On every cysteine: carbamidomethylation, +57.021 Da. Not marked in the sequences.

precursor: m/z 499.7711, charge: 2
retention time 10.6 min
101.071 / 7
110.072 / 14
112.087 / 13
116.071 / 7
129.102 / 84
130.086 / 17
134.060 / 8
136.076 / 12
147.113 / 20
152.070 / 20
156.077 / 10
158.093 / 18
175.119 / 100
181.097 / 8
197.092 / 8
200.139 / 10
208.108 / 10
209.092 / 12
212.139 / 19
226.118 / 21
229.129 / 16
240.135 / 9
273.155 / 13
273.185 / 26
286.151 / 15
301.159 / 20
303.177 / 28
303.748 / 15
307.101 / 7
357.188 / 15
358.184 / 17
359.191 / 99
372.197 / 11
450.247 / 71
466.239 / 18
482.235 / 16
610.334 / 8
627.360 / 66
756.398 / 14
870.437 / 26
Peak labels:
101.07 immonium Q
112.09 immonium R-NH3
158.09 y(1)-NH3
175.12 y(1)
226.12 b(2)-NH3
286.15 y(2)-NH3
303.18 y(2)
610.33 y(5)-NH3
627.36 y(5)
756.40 y(6)
870.44 y(7)
Hits:
  KNEPINQR, probability 99%
Molecular formula: C41H71N15O14 | Theoretical neutral mass: 997.5305 Da | Precursor error: -2.8 ppm | Backbone bonds with an ion: 5 of 7 | Precursor neutral mass: 997.528 Da | Order not fixed by the main ion series: P4-N6

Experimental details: Sample origin: Drosophila melanogaster. The sample: extract: affinity pull-down. The peptides come from proteins digested with trypsin. Precursors were fragmented using HCD; instrument: Q Exactive.